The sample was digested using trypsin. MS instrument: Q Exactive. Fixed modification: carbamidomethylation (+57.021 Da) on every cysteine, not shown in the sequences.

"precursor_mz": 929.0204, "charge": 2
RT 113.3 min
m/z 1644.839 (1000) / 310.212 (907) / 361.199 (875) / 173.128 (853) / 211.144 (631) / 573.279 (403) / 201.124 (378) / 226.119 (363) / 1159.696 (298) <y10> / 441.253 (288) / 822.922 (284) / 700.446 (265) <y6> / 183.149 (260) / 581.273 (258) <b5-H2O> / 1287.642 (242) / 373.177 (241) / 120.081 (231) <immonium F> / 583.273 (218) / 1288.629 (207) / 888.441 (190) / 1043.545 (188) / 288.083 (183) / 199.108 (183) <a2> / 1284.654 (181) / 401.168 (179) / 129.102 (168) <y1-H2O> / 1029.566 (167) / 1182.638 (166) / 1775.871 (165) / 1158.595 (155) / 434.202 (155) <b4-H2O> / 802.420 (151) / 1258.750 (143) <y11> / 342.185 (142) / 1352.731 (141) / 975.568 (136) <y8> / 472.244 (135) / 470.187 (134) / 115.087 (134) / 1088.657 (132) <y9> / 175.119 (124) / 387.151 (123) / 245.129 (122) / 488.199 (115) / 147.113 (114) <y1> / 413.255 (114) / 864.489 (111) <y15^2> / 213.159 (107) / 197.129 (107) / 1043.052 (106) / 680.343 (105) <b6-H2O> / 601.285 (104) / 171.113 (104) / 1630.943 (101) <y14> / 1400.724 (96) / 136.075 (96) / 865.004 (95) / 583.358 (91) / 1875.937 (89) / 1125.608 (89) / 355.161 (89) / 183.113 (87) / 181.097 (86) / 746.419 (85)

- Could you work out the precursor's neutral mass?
  With 1.00728 as the proton mass, (m/z − 1.00728) × 2 = 1856.026 Da.

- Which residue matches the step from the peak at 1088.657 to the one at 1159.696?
  The gap comes to 71.039. The residue that fits is alanine (A), residue mass 71.037.

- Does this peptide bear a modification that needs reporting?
  The answer is no.

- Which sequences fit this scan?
  EPPQFVAIFQPMLVLK, secure, 99%

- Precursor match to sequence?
  Compared with the calculated m/z (929.0208), the error amounts to -0.4 ppm.

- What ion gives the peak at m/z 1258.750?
  mz=1258.750; ion=y11; description=the last 11 residues (VAIFQPMLVLK), charge 1+